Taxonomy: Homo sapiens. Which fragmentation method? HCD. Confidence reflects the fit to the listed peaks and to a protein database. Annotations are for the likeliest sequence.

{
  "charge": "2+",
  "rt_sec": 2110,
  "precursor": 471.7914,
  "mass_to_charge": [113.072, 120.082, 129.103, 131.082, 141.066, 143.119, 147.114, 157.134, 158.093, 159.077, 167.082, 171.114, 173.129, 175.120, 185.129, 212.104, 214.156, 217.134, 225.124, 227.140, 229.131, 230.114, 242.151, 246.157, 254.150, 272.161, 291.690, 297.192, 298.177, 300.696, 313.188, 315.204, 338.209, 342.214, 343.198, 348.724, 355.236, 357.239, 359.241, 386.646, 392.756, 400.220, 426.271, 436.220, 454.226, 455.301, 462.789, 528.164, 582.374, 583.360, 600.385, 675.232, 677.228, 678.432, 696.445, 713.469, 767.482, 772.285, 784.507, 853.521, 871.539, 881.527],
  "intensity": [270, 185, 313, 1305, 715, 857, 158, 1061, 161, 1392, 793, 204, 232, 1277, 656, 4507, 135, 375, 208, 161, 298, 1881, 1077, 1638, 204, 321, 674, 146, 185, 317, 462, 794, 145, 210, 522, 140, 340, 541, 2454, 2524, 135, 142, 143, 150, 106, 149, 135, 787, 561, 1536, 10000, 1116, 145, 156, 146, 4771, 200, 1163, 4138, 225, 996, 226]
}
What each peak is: 131.082 (a2) | 141.066 (b2-H2O) | 157.134 (internal AL-CO) | 158.093 (y1-NH3) | 159.077 (b2) | 175.120 (y1) | 185.129 (internal AL) | 212.104 (b3-H2O) | 214.156 (internal LQ-CO) | 229.131 (y2-NH3) | 230.114 (b3) | 242.151 (internal LQ) | 246.157 (y2) | 254.150 (internal SAL-H2O) | 272.161 (internal SAL) | 300.696 (y5++) | 313.188 (internal ALQ) | 315.204 (a4) | 342.214 (y3-NH3) | 343.198 (b4) | 348.724 (y6-NH3++) | 355.236 (internal LQL) | 357.239 (y6++) | 359.241 (y3) | 392.756 (y7++) | 400.220 (internal SALQ) | 426.271 (internal ALQL) | 455.301 (y4-NH3) | 462.789 (parent-H2O++) | 583.360 (y5-NH3) | 600.385 (y5) | 696.445 (y6-NH3) | 713.469 (y6) | 767.482 (y7-NH3) | 784.507 (y7) | 853.521 (y8-H2O) | 871.539 (y8)
Best candidate: ASALQLLAR, 99%
Theoretical neutral mass: 941.5658 Da
Error: +2.6 ppm
Matched intensity: 79%
Cleavages seen: 7 of 8
Neutral mass: 941.568 Da
Order taken from the database: Q5-L6